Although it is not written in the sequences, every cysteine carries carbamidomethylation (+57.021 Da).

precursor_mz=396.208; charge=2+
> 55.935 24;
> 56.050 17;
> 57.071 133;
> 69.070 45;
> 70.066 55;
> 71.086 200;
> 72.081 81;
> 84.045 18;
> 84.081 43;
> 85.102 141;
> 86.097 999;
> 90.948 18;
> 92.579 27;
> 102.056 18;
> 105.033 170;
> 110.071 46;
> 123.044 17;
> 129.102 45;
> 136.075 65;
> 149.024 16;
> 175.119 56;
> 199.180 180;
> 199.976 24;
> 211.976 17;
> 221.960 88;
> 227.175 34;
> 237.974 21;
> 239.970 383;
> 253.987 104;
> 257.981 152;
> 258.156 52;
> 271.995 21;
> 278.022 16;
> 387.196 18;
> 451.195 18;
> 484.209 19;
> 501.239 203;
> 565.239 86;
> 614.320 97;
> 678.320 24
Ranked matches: {"INLCGSK": "20%", "ILNCGSK": "5%"}
These differ by one swap of neighbours.
Observed mass: 790.401 Da
Annotation (best match): 451.195 y4, 678.320 y6, 501.239 b4, 129.102 y1-H2O, 387.196 precursor-H2O(2+), 84.081 immonium K-NH3, 86.097 immonium L/I

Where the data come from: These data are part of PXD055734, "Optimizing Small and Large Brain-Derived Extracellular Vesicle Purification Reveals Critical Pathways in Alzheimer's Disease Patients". Sample organism: Homo sapiens. Recorded for this sample: material: brain-derived extracellular vesicles (prefrontal cortex, post-mortem); clinical group: non-demented control; extract: enriched-small extracellular vesicles; brain dissociation enzyme: collagenase. The protein sample was treated with trypsin for digestion. Run on Q Exactive, fragmented with HCD.